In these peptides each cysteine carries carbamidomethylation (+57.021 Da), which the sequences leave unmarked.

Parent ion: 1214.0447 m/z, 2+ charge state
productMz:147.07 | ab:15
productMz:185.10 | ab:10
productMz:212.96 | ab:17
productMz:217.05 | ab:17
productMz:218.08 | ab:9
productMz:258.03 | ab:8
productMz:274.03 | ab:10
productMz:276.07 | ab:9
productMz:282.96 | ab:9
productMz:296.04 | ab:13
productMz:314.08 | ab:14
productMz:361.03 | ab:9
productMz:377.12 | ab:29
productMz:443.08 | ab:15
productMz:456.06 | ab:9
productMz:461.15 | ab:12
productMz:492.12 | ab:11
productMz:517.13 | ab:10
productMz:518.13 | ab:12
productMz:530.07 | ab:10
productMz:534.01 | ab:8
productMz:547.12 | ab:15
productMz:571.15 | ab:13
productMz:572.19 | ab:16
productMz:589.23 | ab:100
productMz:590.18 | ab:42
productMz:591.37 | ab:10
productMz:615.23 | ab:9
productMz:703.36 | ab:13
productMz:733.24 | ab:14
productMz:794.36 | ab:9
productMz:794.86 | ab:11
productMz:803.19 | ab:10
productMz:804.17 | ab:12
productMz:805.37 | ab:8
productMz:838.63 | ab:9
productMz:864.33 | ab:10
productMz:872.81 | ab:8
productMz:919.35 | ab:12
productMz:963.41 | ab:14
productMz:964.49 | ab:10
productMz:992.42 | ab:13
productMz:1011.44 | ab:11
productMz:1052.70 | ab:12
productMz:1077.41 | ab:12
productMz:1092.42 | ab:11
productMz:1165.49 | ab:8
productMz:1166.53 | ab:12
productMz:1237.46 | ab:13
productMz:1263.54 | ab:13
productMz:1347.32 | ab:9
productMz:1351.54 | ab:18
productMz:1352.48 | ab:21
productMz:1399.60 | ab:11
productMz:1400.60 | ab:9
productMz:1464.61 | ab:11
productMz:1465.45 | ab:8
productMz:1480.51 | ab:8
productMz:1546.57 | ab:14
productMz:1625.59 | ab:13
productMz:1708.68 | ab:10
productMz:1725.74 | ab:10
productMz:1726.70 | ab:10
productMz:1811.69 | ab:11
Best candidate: PFDGESFTFHADICTLPDTEK
Confidence: 99%
Chemical formula: C108H155N25O37S; Calculated mass: 2426.0736 Da; Explained intensity: 49%; Cleavages seen: 12 of 20; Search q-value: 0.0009; Residues the ladder does not order: P1-F2, D3-T8, A11-D12, C14-T15
Labelled peaks:
productMz:147.07 | ab:15 | id:y1
productMz:185.10 | ab:10 | id:?
productMz:212.96 | ab:17 | id:?
productMz:217.05 | ab:17 | id:a2
productMz:218.08 | ab:9 | id:?
productMz:258.03 | ab:8 | id:y2-H2O
productMz:274.03 | ab:10 | id:?
productMz:276.07 | ab:9 | id:y2
productMz:282.96 | ab:9 | id:?
productMz:296.04 | ab:13 | id:?
productMz:314.08 | ab:14 | id:?
productMz:361.03 | ab:9 | id:?
productMz:377.12 | ab:29 | id:y3
productMz:443.08 | ab:15 | id:?
productMz:456.06 | ab:9 | id:?
productMz:461.15 | ab:12 | id:?
productMz:492.12 | ab:11 | id:y4
productMz:517.13 | ab:10 | id:?
productMz:518.13 | ab:12 | id:a5
productMz:530.07 | ab:10 | id:?
productMz:534.01 | ab:8 | id:?
productMz:547.12 | ab:15 | id:?
productMz:571.15 | ab:13 | id:y5-H2O
productMz:572.19 | ab:16 | id:y5-NH3
productMz:589.23 | ab:100 | id:y5
productMz:590.18 | ab:42 | id:y5 isotope
productMz:591.37 | ab:10 | id:?
productMz:615.23 | ab:9 | id:b6-H2O
productMz:703.36 | ab:13 | id:?
productMz:733.24 | ab:14 | id:?
productMz:794.36 | ab:9 | id:?
productMz:794.86 | ab:11 | id:?
productMz:803.19 | ab:10 | id:?
productMz:804.17 | ab:12 | id:?
productMz:805.37 | ab:8 | id:?
productMz:838.63 | ab:9 | id:?
productMz:864.33 | ab:10 | id:b8-NH3
productMz:872.81 | ab:8 | id:?
productMz:919.35 | ab:12 | id:?
productMz:963.41 | ab:14 | id:y8
productMz:964.49 | ab:10 | id:y8 isotope
productMz:992.42 | ab:13 | id:?
productMz:1011.44 | ab:11 | id:?
productMz:1052.70 | ab:12 | id:?
productMz:1077.41 | ab:12 | id:?
productMz:1092.42 | ab:11 | id:y19++
productMz:1165.49 | ab:8 | id:b10
productMz:1166.53 | ab:12 | id:?
productMz:1237.46 | ab:13 | id:?
productMz:1263.54 | ab:13 | id:?
productMz:1347.32 | ab:9 | id:?
productMz:1351.54 | ab:18 | id:b12
productMz:1352.48 | ab:21 | id:?
productMz:1399.60 | ab:11 | id:y12
productMz:1400.60 | ab:9 | id:y12 isotope
productMz:1464.61 | ab:11 | id:b13
productMz:1465.45 | ab:8 | id:b13 isotope
productMz:1480.51 | ab:8 | id:?
productMz:1546.57 | ab:14 | id:y13
productMz:1625.59 | ab:13 | id:?
productMz:1708.68 | ab:10 | id:?
productMz:1725.74 | ab:10 | id:b15
productMz:1726.70 | ab:10 | id:b15 isotope
productMz:1811.69 | ab:11 | id:?

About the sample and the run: The protease here was trypsin. Ion dissociation was performed by HCD. Fragment tolerance: 0.5 m/z.